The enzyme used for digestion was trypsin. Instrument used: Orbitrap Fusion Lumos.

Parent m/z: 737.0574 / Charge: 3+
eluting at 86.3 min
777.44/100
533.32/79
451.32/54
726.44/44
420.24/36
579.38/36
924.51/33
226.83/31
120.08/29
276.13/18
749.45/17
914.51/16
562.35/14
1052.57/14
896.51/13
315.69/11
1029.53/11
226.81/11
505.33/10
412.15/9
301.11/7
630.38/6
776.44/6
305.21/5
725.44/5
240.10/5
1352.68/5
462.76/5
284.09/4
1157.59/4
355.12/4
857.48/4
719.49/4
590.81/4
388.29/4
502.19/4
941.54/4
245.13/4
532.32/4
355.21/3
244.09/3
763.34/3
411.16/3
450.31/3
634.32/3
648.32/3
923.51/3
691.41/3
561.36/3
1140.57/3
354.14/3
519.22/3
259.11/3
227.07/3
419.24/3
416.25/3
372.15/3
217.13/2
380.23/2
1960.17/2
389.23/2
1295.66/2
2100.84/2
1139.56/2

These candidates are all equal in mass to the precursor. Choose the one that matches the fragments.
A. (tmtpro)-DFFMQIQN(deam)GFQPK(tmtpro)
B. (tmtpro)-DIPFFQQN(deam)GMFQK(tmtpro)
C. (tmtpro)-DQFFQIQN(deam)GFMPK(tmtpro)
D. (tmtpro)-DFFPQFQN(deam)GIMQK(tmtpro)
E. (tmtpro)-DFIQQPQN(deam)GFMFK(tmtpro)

Answer: B
Matching the b and y ions to the spectrum gives 2 for A, 15 for B, 2 for C, 3 for D and 2 for E.

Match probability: 0.99
Explained peaks: 120.08: imm. F, 217.13: internal PF-28, 244.09: internal QN(deam), 245.13: internal PF, 276.13: internal FQ, 301.11: internal QN(deam)G, 305.21: tag ion, 355.21: y3-17(2+), 372.15: internal QQN(deam), 420.24: b1, 451.32: y1, 505.33: a2, 519.22: internal FQQN(deam), 533.32: b2, 562.35: y2-17, 579.38: y2, 630.38: b3, 726.44: y3, 749.45: a4, 763.34: internal PFFQQN(deam), 777.44: b4, 857.48: y4, 896.51: a5, 914.51: y5, 924.51: b5, 1029.53: y6, 1052.57: b6, 1140.57: y7-17, 1157.59: y7, 1295.66: b8, 1352.68: b9